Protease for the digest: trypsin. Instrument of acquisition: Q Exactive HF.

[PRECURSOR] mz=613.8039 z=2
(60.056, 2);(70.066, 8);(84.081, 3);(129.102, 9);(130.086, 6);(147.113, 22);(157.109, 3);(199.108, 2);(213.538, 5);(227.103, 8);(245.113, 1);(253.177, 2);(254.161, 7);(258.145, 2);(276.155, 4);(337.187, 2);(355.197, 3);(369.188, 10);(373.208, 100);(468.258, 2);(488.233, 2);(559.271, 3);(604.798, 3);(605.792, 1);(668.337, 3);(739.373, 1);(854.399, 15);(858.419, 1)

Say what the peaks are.
y3 (373.21), y1 (147.11), b8 (854.40), b3 (369.19), y1-H2O (129.10), P immonium (70.07), internal-PE (227.10), b2 (254.16), y1-NH3 (130.09), y2 (276.16), parent-H2O²⁺ (604.80), K-NH3 immonium (84.08), y5 (559.27), b6 (668.34), y3-H2O (355.20), y2-H2O (258.15), internal-PE-CO (199.11), y4 (488.23), b4 (468.26), b7 (739.37), y8 (858.42)

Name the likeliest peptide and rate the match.
RPDVAEADPEK - 99%

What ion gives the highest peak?
At m/z 373.208: y3, corresponding to the last 3 residues (PEK), charge 1+.